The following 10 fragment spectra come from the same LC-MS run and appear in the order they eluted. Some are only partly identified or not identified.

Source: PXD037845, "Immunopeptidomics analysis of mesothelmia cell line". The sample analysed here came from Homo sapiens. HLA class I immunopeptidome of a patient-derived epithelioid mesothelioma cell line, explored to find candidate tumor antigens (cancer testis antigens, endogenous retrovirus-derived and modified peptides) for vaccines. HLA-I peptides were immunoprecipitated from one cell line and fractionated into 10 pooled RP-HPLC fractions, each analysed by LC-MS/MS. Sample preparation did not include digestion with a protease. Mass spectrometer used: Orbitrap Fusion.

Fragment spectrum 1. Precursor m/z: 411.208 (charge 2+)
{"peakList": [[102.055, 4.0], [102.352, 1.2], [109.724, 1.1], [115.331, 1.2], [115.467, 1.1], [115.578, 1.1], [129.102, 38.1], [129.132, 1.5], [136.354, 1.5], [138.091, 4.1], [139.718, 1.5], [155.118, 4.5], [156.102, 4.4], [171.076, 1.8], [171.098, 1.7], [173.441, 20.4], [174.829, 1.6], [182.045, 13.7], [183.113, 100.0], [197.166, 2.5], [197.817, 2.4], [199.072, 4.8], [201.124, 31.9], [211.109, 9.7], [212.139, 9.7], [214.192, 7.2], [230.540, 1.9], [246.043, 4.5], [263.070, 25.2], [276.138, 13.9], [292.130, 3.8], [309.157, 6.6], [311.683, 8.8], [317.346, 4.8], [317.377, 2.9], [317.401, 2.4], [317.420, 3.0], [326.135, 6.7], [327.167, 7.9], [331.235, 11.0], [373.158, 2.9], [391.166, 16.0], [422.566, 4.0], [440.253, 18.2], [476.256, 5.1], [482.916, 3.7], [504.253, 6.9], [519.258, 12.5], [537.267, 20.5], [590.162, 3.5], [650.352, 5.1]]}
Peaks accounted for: -
Peptide: none found
Precursor neutral mass: 820.401 Da

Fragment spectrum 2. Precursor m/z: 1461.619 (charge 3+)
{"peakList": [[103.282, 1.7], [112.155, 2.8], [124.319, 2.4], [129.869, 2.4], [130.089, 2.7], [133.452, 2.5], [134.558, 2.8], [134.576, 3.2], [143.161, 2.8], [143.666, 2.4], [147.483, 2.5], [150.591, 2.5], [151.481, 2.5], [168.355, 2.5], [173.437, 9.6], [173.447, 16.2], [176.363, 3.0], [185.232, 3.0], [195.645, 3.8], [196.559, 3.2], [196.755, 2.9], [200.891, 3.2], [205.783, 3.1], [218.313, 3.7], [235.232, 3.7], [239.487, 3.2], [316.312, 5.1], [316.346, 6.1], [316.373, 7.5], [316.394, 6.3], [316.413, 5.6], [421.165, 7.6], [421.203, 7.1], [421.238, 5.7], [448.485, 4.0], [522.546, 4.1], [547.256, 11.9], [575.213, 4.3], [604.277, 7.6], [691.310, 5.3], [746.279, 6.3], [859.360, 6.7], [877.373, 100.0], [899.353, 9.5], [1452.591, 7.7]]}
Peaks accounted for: -
Peptide: no reliable match
Precursor neutral mass: 4381.835 Da

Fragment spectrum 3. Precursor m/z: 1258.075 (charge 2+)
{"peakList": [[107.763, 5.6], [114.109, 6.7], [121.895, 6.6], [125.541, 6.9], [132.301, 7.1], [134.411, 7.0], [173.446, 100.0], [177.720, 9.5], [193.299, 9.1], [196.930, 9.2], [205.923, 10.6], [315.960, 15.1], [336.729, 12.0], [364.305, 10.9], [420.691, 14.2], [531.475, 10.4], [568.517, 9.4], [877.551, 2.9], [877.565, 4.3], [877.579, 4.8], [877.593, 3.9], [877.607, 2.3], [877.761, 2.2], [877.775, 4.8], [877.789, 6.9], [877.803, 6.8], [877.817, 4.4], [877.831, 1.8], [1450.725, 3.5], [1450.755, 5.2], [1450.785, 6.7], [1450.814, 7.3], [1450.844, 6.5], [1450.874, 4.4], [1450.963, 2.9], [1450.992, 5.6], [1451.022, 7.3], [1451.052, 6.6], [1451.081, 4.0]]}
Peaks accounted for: -
Peptide: none found
Precursor neutral mass: 2514.135 Da

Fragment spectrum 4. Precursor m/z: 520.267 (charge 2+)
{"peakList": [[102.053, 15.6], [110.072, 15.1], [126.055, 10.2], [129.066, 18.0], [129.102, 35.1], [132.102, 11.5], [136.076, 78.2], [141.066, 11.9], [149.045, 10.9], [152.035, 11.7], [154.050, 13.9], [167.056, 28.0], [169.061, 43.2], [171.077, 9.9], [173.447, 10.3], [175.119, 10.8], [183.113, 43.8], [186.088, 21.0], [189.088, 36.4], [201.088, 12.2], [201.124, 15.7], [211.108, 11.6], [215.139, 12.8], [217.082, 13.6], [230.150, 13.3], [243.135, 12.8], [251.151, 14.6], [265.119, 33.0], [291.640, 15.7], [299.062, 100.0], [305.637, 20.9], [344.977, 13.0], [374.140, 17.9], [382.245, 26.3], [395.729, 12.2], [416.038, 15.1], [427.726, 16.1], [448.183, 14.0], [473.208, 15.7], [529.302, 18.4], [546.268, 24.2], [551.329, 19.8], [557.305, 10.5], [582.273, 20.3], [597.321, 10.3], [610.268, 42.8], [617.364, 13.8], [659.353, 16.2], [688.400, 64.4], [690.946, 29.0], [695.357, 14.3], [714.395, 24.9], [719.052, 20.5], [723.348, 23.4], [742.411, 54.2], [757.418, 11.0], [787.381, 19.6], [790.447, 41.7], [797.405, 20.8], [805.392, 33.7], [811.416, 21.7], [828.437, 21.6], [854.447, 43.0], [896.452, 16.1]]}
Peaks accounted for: 132.10 [y1 +L], 382.25 [y3 +HL], 854.45 [y7], 427.73 [y7++], 186.09 [b2 +GQ], 790.45 [y7-CH4SO], 395.73 [y7-CH4SO++], 169.06 [b2-NH3], 110.07 [imm H]
Peptide: GQPEM[Oxidation]VHLL (confidence 0.30)
Precursor neutral mass: 1038.519 Da

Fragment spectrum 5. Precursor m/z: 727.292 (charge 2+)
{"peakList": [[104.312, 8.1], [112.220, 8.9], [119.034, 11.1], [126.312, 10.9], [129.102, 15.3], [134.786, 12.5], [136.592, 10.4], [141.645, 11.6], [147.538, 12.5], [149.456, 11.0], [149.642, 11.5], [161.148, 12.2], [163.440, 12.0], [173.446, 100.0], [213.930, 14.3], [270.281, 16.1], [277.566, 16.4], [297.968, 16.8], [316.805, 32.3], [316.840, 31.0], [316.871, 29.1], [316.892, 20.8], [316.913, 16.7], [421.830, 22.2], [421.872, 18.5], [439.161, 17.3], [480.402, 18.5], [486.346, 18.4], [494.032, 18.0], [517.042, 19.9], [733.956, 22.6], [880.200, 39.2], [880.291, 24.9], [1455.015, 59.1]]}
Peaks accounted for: -
Peptide: not identified
Precursor neutral mass: 1452.569 Da

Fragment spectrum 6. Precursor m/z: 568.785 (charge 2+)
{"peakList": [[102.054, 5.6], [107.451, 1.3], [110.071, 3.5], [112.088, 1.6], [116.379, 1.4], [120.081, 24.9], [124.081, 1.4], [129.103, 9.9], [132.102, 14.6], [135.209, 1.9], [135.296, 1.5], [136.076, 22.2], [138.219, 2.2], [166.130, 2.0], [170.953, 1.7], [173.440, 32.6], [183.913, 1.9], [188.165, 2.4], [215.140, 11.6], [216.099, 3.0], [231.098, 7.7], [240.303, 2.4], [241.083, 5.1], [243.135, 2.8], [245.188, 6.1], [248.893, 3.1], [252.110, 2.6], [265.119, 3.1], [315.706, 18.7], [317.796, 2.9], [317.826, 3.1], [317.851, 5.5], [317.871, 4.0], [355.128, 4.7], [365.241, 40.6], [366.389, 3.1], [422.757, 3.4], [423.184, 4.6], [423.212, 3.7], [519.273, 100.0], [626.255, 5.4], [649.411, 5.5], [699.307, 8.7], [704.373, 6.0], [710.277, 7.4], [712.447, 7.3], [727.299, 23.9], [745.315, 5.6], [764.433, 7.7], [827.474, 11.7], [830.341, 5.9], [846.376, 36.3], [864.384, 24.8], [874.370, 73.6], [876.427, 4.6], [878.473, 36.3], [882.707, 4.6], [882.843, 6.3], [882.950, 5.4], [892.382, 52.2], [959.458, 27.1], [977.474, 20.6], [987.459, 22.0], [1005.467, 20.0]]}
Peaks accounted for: -
Peptide: not identified
Precursor neutral mass: 1135.555 Da

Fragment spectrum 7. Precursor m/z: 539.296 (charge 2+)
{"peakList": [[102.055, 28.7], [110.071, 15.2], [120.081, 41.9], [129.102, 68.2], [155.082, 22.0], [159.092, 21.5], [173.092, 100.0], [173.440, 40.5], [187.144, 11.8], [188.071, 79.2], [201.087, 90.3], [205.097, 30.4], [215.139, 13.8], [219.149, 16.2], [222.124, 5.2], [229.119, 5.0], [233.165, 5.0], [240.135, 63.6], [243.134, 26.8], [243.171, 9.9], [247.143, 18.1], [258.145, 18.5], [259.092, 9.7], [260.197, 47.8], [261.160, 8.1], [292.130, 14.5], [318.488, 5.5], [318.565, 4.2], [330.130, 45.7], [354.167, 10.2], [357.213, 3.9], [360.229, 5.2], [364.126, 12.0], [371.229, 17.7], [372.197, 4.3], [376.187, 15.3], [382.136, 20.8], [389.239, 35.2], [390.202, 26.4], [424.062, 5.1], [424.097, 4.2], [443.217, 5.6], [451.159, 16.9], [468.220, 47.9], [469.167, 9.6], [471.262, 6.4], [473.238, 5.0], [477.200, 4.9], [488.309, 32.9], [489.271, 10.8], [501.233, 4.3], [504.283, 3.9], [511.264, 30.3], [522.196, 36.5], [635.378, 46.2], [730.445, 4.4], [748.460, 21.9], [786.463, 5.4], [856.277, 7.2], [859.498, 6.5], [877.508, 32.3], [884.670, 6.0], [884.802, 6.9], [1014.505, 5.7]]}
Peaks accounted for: 260.20 [y2 +KL], 488.31 [y4 +LD], 730.45 [y6 +EI], 877.51 [y7 +F], 201.09 [b2 +EA], 477.20 [b4 +FE], 243.17 [y2-NH3], 357.21 [y3-H2O], 859.50 [y7-H2O], 102.06 [a1], 173.09 [a2], 390.20 [internal-FEI], 120.08 [imm F]
Peptide: EAFEILDKL (confidence 0.80)
Precursor neutral mass: 1076.577 Da

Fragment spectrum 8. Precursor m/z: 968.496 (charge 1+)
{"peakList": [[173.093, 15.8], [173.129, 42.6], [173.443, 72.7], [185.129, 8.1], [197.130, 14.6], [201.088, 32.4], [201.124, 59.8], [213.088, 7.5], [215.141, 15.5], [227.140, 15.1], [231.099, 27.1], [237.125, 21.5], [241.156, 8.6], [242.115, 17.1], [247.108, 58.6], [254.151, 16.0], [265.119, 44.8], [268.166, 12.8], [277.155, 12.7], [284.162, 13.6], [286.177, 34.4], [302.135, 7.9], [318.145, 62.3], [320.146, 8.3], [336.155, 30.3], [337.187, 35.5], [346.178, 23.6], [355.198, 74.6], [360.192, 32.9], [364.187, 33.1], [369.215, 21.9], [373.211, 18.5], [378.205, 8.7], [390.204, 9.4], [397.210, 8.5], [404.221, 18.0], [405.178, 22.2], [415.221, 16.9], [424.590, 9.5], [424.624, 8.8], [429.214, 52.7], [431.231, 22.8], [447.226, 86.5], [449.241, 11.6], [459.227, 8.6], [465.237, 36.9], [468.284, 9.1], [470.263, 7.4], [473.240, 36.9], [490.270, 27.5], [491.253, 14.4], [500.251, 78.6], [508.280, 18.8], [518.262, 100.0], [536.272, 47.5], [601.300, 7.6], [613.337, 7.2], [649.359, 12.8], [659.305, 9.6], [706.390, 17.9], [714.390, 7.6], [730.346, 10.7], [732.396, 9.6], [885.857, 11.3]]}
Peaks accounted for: 320.15 [y3 +TEA], 201.12 [b2 +SL], 364.19 [b3 +Y], 465.24 [b4 +T], 536.27 [b5 +A], 649.36 [b6 +L], 201.09 [y2-H2O], 302.14 [y3-H2O], 415.22 [y4-H2O], 447.23 [b4-H2O], 518.26 [b5-H2O], 732.40 [b7-H2O], 173.13 [a2], 508.28 [a5], 268.17 [internal-TAL-H2O], 286.18 [internal-TAL], 318.15 [internal-YTA-H2O], 336.16 [internal-YTA], 360.19 [internal-LYT-H2O], 378.21 [internal-LYT], 449.24 [internal-LYTA]
Peptide: SLYTALTEA (confidence 0.90)
Calculated mass: 967.4862 Da
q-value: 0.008
Precursor neutral mass: 967.489 Da

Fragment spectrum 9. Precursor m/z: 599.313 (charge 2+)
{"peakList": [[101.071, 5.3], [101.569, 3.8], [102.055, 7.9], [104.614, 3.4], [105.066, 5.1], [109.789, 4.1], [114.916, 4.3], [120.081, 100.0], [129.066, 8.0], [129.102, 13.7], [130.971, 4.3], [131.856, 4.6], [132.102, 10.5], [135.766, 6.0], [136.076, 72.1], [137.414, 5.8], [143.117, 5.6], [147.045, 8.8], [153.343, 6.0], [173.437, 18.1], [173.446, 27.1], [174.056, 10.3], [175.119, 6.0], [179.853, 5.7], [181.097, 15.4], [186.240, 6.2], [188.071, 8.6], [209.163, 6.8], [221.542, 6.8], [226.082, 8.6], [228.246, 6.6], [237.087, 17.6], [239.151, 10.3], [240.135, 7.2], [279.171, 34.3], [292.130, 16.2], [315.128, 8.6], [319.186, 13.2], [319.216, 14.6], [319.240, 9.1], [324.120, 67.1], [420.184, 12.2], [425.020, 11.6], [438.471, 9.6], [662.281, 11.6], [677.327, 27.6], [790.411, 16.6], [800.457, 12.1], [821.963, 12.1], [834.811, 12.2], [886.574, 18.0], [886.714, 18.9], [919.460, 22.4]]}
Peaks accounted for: 132.10 [y1 +L], 279.17 [y2 +F], 292.13 [b2 +YQ], 420.18 [b3 +Q], 677.33 [b5 +KE], 790.41 [b6 +I], 919.46 [b7 +E], 101.07 [imm Q], 102.06 [imm E], 120.08 [imm F], 136.08 [imm Y]
Peptide: YQQKEIEFL (confidence 0.90)
Calculated mass: 1196.6077 Da
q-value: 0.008
Precursor neutral mass: 1196.611 Da

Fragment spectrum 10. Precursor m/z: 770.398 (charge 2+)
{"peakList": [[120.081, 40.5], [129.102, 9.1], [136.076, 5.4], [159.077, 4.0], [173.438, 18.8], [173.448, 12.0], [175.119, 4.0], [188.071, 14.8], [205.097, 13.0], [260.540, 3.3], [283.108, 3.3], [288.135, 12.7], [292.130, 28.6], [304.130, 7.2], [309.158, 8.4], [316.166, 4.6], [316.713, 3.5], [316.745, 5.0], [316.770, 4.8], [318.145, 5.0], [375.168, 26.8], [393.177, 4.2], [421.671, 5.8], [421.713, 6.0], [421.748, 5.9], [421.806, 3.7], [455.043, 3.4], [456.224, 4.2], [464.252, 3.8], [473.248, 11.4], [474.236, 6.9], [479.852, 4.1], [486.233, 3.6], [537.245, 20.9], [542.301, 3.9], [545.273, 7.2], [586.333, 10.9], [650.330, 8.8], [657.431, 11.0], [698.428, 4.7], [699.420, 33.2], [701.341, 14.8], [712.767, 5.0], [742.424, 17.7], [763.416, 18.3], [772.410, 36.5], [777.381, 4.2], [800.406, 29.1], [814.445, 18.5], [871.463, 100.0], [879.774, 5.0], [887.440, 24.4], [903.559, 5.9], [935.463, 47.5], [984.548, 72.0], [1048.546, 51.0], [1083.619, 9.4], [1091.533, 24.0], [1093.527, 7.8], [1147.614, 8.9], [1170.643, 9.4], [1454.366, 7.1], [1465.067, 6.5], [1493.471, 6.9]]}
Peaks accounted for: 175.12 [y1 +R], 537.25 [y5], 650.33 [y6 +L], 763.42 [y7 +I], 935.46 [y9 +GD], 1048.55 [y10 +L], 159.08 [b2 +AS], 393.18 [b4 +FS], 777.38 [b8], 473.25 [y5-CH4SO], 586.33 [y6-CH4SO], 699.42 [y7-CH4SO], 814.45 [y8-CH4SO], 871.46 [y9-CH4SO], 984.55 [y10-CH4SO], 1083.62 [y11-CH4SO], 1170.64 [y12-CH4SO], 288.14 [b3-H2O], 375.17 [b4-H2O], 474.24 [b5-H2O], 120.08 [imm F]
Peptide: ASFSVLGDILGSAM[Oxidation]R (confidence 0.99)
Calculated mass: 1538.7763 Da
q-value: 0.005
Precursor neutral mass: 1538.781 Da